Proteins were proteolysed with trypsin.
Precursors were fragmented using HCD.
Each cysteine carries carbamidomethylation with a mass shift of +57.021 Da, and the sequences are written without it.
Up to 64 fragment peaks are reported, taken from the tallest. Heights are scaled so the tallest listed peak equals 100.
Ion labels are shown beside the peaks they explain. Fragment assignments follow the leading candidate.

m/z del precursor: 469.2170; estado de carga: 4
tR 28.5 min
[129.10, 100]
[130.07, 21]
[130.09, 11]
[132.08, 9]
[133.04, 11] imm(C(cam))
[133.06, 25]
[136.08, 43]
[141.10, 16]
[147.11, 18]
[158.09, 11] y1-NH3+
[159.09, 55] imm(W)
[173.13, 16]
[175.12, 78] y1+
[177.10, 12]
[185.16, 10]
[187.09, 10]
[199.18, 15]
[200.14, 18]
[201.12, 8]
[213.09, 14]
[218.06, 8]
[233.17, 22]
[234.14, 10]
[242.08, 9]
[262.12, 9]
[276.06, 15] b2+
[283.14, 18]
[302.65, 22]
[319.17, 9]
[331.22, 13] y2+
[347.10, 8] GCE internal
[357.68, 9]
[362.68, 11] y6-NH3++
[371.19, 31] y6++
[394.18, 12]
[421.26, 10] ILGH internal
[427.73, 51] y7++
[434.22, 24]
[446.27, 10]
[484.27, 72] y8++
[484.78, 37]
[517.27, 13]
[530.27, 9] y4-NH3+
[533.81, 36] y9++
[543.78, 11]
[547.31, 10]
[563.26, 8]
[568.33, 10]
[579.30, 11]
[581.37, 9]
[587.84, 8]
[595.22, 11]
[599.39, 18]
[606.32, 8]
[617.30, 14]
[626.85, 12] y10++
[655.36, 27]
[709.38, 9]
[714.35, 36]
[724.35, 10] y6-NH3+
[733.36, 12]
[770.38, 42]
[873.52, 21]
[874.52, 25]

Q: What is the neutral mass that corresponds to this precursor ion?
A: The neutral mass is 1872.839 Da, from (m/z − 1.00728) × 4.

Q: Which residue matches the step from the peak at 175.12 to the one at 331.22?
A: That is a gap of 156.10, so it matches arginine (R) (residue mass 156.10).

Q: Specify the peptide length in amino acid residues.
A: Length: 15 residues.

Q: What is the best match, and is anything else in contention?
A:
#1 DCGCEWVILGHSERR: 0.99